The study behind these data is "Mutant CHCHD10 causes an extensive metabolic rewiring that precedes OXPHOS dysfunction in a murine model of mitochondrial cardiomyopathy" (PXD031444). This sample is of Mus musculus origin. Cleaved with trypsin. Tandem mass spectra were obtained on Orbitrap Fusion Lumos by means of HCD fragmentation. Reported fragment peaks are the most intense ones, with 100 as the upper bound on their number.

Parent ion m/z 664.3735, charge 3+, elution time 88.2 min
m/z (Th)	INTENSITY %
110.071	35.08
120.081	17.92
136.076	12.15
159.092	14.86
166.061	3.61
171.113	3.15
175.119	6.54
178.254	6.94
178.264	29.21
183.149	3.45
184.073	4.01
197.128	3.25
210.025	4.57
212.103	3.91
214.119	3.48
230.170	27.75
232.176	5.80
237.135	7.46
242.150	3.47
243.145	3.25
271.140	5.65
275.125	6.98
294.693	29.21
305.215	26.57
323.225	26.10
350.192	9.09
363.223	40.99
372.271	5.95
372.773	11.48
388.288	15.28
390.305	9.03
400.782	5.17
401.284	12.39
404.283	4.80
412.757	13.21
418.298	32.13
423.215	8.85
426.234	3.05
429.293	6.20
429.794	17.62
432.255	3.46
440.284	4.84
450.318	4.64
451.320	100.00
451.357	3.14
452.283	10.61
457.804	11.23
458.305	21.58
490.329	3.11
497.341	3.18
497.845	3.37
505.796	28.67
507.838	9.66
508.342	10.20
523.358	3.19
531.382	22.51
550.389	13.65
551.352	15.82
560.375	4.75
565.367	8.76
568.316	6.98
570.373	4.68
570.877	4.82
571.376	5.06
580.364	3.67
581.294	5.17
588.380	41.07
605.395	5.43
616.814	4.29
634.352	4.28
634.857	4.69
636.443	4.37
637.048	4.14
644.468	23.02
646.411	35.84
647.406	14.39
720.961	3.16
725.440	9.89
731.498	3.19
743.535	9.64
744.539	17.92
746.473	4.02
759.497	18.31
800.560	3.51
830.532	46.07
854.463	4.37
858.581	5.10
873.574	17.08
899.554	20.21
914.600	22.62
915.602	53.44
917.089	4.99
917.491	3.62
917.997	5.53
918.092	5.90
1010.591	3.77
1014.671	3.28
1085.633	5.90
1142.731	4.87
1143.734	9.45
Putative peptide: (+304.21)-ILDIAC(+47.98)WVHHK(+304.21) [strong]
PTMs: a TMTpro tag on the N-terminus, trioxidation on C6 and a TMTpro tag on K11 | Calculated mass: 1990.0955 Da | Precursor mass error: +1.6 ppm | Cleavages seen: 10 of 10 | Organism: Mus musculus | Observed mass: 1990.099 Da | Stretches of unproven order: none
Fragment assignments:
- Imm-H, 110.071
- Imm-W, 159.092
- y2²⁺, 294.693
- cleaved tag, 305.215
- y3²⁺, 363.223
- a1, 390.305
- y4²⁺, 412.757
- b1, 418.298
- int. WVH, 423.215
- y1, 451.320
- y5²⁺, 505.796
- b2, 531.382
- y2-H2O, 570.373
- y6²⁺, 581.294
- y2, 588.380
- y7²⁺, 616.814
- b3, 646.411
- y3, 725.440
- a4, 731.498
- b4, 759.497
- b5, 830.532
- y5, 1010.591